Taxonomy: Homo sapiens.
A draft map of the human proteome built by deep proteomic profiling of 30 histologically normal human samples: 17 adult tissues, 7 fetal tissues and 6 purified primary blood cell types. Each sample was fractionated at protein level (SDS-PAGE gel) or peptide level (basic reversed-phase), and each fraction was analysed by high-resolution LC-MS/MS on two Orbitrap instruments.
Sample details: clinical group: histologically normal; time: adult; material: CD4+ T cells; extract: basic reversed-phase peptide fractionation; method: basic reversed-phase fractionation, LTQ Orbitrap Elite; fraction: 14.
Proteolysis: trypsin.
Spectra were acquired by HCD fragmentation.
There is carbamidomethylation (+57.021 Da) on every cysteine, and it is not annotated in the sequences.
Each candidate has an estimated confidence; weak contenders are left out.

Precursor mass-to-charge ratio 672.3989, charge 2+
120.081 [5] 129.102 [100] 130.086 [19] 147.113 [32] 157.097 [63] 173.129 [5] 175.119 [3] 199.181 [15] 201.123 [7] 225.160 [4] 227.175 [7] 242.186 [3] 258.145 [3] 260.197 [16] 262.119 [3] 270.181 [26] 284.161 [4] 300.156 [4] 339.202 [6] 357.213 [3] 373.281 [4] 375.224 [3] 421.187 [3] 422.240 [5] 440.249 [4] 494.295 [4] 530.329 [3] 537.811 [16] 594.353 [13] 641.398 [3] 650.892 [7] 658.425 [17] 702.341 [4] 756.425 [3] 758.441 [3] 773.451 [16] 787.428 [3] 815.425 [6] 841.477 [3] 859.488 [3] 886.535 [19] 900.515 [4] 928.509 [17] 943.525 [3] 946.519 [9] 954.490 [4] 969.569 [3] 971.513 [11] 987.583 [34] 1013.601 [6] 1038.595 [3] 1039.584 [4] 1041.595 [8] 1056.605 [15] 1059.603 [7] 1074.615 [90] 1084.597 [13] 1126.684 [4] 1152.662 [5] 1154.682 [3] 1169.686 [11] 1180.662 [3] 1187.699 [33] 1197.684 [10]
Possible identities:
* (carb)-ILSTIDRELLK, 99%
Modified residues: carbamylation on the N-terminus
Formula: C59H106N16O19
Cleavages seen: 9 of 10
Measured neutral mass: 1342.783 Da
Ions assigned: 129.10 = a1, 1074.62 = y9, 157.10 = b1, 987.58 = y8, 1187.70 = y10, 147.11 = y1, 270.18 = b2, 130.09 = y1-NH3, 886.54 = y7, 658.43 = y5, 260.20 = y2, 773.45 = y6, 537.81 = y9++, 1056.61 = y9-H2O, 199.18 = LL-CO internal, 594.35 = y10++, 1084.60 = b9, 971.51 = b8, 1169.69 = y10-H2O, 1197.68 = b10, 227.18 = LL internal, 201.12 = LS internal, 339.20 = b3-H2O, 173.13 = LS-CO internal, 494.30 = y8++, 954.49 = b8-NH3, 440.25 = b4-H2O, 373.28 = y3, 242.19 = a2, 943.53 = a8, 641.40 = y5-NH3, 969.57 = y8-H2O, 357.21 = b3, 1180.66 = b10-NH3, 756.43 = y6-NH3